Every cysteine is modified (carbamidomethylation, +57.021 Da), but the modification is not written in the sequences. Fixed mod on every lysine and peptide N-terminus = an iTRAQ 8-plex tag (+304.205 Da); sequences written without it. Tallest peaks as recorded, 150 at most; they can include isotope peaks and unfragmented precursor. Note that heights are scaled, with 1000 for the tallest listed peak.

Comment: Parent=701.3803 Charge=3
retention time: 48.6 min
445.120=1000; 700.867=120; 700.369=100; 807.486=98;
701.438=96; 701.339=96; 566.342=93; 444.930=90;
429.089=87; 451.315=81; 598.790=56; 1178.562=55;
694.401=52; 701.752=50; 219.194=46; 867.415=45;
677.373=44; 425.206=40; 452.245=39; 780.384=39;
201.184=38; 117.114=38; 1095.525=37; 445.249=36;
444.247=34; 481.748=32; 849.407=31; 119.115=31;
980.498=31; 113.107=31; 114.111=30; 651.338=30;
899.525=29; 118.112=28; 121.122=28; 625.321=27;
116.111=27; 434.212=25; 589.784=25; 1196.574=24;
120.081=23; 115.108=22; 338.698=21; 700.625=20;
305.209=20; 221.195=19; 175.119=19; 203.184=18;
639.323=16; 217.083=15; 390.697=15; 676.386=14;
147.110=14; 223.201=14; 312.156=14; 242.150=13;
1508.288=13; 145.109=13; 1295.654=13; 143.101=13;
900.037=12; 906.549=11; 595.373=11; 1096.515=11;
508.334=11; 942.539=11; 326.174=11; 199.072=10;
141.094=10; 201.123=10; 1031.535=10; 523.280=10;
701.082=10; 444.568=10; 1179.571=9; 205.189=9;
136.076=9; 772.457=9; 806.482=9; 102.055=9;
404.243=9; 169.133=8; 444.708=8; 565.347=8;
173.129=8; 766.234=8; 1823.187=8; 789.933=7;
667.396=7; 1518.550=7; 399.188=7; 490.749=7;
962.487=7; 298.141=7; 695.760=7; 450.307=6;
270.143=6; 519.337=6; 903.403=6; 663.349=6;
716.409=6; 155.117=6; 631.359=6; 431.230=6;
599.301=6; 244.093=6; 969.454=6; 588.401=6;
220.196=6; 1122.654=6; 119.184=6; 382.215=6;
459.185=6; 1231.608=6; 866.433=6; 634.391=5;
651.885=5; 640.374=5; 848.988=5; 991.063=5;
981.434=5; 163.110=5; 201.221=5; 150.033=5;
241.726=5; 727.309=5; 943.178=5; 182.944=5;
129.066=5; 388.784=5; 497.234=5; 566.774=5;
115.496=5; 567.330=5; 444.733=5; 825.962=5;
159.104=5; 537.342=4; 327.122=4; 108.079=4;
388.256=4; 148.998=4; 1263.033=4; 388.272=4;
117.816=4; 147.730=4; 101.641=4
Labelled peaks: [(451.32, "y1+"), (566.34, "y2+"), (694.40, "y3+"), (807.49, "y4+"), (404.24, "y4++"), (906.55, "y5+"), (452.25, "b1+"), (523.28, "b2+"), (651.34, "b3+"), (780.38, "b4+"), (867.42, "b5+"), (980.50, "b6+"), (1095.53, "b7+"), (1196.57, "b8+"), (1295.65, "b9+"), (676.39, "y3-H2O+"), (677.37, "y3-NH3+"), (338.70, "y3-H2O++"), (849.41, "b5-H2O+"), (962.49, "b6-H2O+"), (1031.54, "b7-CH4SO+"), (1178.56, "b8-H2O+"), (102.06, "immonium E"), (305.21, "cleaved tag"), (113.11, "tag reporter"), (114.11, "tag reporter"), (115.11, "tag reporter"), (116.11, "tag reporter"), (117.11, "tag reporter"), (118.11, "tag reporter"), (119.12, "tag reporter"), (121.12, "tag reporter"), (1096.52, "b7+ isotope"), (1179.57, "b8-H2O+ isotope")]
Candidate: M[Oxidation]AQESLDTVLQDK, 99%
Mods: oxidation on M1
Matched intensity: 28%
From protein: Splicing factor, arginine/serine-rich 14 (Predicted) (Sugp2, A6KA71)
Location: 6-18

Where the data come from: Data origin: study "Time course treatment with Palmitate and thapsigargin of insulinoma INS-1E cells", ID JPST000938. The origin of the sample is Rattus rattus. Sample conditions: material: INS-1E insulinoma cells; strain: INS-1E. Digestion of the proteins employed trypsin. These are HCD spectra acquired on LTQ Orbitrap Velos.